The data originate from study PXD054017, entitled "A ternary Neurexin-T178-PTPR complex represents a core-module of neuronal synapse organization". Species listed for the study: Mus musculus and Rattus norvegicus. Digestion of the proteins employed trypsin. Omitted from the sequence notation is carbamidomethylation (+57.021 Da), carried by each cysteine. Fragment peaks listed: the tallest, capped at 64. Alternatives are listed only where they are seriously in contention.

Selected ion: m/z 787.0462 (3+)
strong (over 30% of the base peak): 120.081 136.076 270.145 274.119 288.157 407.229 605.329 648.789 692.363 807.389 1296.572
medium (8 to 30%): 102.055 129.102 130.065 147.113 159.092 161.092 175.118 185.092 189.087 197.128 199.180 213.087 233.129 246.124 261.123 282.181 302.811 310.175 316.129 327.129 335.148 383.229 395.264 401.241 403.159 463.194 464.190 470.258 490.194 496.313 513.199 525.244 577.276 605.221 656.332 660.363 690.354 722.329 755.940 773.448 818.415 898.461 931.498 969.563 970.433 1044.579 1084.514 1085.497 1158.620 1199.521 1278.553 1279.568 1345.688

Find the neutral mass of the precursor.
Result 2358.117 Da; calc: (m/z − 1.00728) × 3.

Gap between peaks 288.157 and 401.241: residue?
The peaks are 113.084 apart, matching leucine or isoleucine (L/I) with residue mass 113.084.

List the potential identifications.
TSVLLSWEFPDNYN(+0.98)SPTPYK, 98%

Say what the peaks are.
102.055 [imm E], 120.081 [imm F], 129.102 [y(1)-H2O], 136.076 [imm Y], 147.113 [y(1)], 159.092 [imm W], 161.092 [a(2)], 185.092 [internal-SP], 189.087 [b(2)], 213.087 [internal-PD], 233.129 [internal-PY-CO], 246.124 [y(4)-NH3++], 261.123 [internal-PY], 270.145 [b(3)-H2O], 274.119 [internal-SW], 288.157 [b(3)], 310.175 [y(2)], 316.129 [internal-WE], 327.129 [internal-PDN], 383.229 [b(4)-H2O], 401.241 [b(4)], 403.159 [internal-SWE], 407.229 [y(3)], 490.194 [internal-PDNY], 496.313 [b(5)-H2O], 605.221 [internal-PDNYN(+0.98)], 605.329 [y(5)], 648.789 [y(11)++], 692.363 [y(6)], 722.329 [y(12)++], 807.389 [y(7)], 898.461 [b(8)-H2O], 1199.521 [y(10)], 1278.553 [y(11)-H2O], 1279.568 [y(11)-NH3], 1296.572 [y(11)]

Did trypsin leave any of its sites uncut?
None present.